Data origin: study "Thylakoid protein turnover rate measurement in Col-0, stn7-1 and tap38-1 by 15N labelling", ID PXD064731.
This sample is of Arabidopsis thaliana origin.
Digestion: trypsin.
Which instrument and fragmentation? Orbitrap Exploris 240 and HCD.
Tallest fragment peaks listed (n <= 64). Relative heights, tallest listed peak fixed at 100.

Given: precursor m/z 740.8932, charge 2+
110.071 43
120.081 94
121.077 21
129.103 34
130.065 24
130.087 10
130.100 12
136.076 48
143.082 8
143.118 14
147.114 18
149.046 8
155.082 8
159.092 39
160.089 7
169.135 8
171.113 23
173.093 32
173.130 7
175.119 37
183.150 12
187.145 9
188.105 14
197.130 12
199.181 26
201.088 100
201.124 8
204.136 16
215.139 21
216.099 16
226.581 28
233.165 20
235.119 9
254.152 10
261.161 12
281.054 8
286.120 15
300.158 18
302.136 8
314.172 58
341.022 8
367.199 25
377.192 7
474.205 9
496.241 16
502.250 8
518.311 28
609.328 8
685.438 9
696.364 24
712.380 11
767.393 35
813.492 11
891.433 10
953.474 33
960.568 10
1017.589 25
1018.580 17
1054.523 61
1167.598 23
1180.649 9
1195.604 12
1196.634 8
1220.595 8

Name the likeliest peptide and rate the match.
{"AEIITWASLEYGK": "confident, 99%"}

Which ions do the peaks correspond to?
201.09 is b2; 1054.52 is y9; 314.17 is b3; 136.08 is immonium Y; 159.09 is immonium W; 767.39 is y7; 129.10 is y1-H2O; 953.47 is y8; 173.09 is a2; 367.20 is y3; 696.36 is y6; 1167.60 is y10; 215.14 is int(IT); 147.11 is y1; 496.24 is y4; 204.14 is y2; 197.13 is int(IT-H2O); 130.09 is y1-NH3; 187.15 is int(IT-CO); 201.12 is int(SL); 609.33 is y5; 173.13 is int(SL-CO)